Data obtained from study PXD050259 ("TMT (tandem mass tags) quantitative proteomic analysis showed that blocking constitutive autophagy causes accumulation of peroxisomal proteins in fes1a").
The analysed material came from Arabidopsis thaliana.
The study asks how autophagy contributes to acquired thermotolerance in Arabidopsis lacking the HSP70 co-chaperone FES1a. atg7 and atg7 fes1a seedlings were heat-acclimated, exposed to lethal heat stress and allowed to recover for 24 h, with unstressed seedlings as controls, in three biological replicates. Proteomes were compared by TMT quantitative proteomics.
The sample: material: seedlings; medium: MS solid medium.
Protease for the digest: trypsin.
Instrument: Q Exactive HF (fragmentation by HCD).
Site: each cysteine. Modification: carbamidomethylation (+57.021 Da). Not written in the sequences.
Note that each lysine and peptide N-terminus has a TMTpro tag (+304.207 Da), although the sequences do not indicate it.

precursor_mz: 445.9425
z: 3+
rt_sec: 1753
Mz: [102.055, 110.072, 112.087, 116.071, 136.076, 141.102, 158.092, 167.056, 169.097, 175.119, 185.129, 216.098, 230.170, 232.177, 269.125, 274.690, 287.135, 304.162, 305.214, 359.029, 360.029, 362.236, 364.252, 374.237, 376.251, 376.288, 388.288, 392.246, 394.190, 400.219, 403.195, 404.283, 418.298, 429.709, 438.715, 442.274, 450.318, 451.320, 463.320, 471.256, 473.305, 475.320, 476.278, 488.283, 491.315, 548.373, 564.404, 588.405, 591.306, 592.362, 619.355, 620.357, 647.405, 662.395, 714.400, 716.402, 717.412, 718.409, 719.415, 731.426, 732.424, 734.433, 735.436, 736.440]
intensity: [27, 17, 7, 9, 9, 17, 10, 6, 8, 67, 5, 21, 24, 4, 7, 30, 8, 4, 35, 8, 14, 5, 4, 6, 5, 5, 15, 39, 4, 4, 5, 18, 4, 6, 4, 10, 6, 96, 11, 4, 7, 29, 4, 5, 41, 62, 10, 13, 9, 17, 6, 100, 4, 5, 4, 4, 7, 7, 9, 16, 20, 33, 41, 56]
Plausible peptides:
1. SVEPAPK	99%
PTMs: only the fixed ones
Theoretical neutral mass: 1334.8055 Da
Precursor mass error: +0.1 ppm
Backbone bonds with an ion: 6 of 6
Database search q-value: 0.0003
Precursor neutral mass: 1334.806 Da
Annotation: y1 at 451.320 | y2 at 548.373 | y2++ at 274.690 | b1 at 392.246 | b2 at 491.315 | b3 at 620.357 | b4 at 717.412 | b2-H2O at 473.305 | a1 at 364.252 | a2 at 463.320 | a3 at 592.362 | immonium E at 102.055 | whole tag at 305.214